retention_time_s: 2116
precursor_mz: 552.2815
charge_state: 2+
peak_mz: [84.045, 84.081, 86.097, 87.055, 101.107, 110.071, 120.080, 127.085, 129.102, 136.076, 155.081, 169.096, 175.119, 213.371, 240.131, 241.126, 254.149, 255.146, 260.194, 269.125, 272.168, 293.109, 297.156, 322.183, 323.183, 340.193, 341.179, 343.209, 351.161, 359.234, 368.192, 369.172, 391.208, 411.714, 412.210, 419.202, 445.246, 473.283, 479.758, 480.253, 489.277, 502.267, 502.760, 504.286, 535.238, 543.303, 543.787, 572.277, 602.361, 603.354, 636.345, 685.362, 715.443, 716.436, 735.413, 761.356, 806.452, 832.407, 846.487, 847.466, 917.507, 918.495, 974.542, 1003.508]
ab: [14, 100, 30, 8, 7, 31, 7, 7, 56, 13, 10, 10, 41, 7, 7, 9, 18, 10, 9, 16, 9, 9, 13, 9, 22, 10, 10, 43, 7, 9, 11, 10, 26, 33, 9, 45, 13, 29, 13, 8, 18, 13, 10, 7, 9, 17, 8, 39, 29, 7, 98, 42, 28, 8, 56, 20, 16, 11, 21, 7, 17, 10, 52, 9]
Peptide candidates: {"[-17.0265]-QGIHLNDAPR": "99%"}
Mods: cyclisation to pyroglutamate on the N-terminus
Formula: C47H74N16O15
Precursor error: -3.2 ppm
Cleavages seen: 6 of 9
Fragment matches: y1 at 175.119 | y2 at 272.168 | y3 at 343.209 | y5 at 572.277 | y6 at 685.362 | y7^2 at 411.714 | b4 at 419.202 | b7 at 761.356 | y2-NH3 at 255.146 | a1 at 84.045 | a3 at 254.149 | a4 at 391.208 | Imm-L/I at 86.097 | Imm-N at 87.055 | Imm-H at 110.071
Probably mixed in: KGAMLINLSR (2+, m/z 551.82): y4 at 489.277 | y5 at 602.361 | y6 at 715.443 | y7 at 846.487 | y9 at 974.542

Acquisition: The sample was obtained from Maribacter sp. MAR_2009_72. The sample: strain: MAR_2009_72 (DSM 29384); material: cells; medium: HaHa_100V with 0.3 g/L casamino acids; treatment: galactose; dose: 2 g/L; time: harvest at OD600 0.25. Proteins were subjected to digestion with trypsin. Mass spectrometer: Q Exactive HF. Fragmentation method: HCD.